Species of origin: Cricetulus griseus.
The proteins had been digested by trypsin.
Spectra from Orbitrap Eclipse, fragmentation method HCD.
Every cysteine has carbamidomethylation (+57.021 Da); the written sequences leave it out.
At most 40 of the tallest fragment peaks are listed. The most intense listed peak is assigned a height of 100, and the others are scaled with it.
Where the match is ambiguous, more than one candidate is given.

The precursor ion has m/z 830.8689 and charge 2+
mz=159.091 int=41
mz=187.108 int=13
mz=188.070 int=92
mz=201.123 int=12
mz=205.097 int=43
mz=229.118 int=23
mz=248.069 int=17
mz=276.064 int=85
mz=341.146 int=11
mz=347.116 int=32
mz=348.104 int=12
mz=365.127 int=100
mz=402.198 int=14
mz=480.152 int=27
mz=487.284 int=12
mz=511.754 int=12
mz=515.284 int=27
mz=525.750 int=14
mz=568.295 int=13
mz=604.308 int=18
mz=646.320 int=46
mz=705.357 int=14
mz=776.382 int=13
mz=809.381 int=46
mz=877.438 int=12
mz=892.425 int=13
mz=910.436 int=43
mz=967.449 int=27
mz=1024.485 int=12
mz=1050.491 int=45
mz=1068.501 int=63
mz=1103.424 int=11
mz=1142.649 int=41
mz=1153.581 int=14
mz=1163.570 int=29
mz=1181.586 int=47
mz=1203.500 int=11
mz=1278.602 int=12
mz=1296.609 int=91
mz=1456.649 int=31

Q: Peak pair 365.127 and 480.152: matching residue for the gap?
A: For a gap of 115.025, the match is aspartate (D), with residue mass 115.027.

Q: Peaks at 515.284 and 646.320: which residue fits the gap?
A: That is a gap of 131.036, so it matches methionine (M) (residue mass 131.040).

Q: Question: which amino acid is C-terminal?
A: That is tryptophan (W).

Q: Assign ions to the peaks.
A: {"y1": 205.10, "y2": 365.13, "y3": 480.15, "b4": 402.20, "b5": 515.28, "b6": 646.32, "b7": 809.38, "b8": 910.44, "b9": 967.45, "b10": 1068.50, "b11": 1181.59, "b12": 1296.61, "b13": 1456.65, "y2-H2O": 347.12, "b8-H2O": 892.43, "b10-H2O": 1050.49, "b10-H2O 2+": 525.75, "b11-H2O": 1163.57, "b12-H2O": 1278.60, "a5": 487.28, "int DI-CO": 201.12, "int DI": 229.12, "int DC-CO": 248.07, "int DC": 276.06, "imm. W": 159.09}

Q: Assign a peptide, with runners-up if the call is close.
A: {"KGTDIMYTGTIDCW": "secure, 99%"}

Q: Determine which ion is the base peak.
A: The peak at m/z 365.127 belongs to y2, i.e. the last 2 residues (CW), charge 1+.

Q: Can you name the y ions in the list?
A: y1, y2 and y3.